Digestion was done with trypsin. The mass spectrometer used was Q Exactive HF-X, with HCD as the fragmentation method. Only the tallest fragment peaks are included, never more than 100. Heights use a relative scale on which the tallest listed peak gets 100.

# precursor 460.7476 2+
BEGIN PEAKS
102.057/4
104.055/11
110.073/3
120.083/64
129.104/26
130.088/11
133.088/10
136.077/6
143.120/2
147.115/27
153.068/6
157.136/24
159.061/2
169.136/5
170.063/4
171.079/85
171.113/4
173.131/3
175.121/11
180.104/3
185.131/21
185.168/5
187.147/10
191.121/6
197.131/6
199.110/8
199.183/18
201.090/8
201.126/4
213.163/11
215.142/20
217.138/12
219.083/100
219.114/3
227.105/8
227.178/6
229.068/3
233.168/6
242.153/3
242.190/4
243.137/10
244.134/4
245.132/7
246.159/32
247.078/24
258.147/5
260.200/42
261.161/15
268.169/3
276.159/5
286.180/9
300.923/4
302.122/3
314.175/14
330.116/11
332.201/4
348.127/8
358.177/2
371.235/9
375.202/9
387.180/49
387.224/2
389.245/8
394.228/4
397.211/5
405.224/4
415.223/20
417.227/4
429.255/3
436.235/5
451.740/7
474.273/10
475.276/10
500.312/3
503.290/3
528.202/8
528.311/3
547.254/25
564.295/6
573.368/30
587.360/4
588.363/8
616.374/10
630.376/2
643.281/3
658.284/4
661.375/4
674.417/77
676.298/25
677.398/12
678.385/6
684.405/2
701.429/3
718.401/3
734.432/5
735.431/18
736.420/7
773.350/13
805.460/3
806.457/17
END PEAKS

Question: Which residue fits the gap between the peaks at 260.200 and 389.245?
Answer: Here the gap is 129.045, a match for glutamate (E) with its residue mass of 129.043.

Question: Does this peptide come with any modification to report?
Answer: None.

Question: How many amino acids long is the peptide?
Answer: It contains 8 residues.

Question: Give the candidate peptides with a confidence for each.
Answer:
- DMTLAEIK	0.99

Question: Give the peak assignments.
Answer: {"imm. E": 102.057, "imm. M": 104.055, "y1-H2O": 129.104, "y1-NH3": 130.088, "y1": 147.115, "a2": 219.083, "b2-H2O": 229.068, "y2-H2O": 242.190, "b2": 247.078, "y2": 260.200, "internal TLA-H2O": 268.169, "internal TLA": 286.180, "internal LAE": 314.175, "b3-H2O": 330.116, "b3": 348.127, "y3-H2O": 371.235, "y3": 389.245, "y7-H2O++": 394.228, "internal TLAE": 415.223, "parent-H2O++": 451.740, "y5": 573.368, "b6-H2O": 643.281, "y6": 674.417, "y7": 805.460}

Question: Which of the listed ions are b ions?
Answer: b2 and b3.

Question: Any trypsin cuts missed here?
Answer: It has none.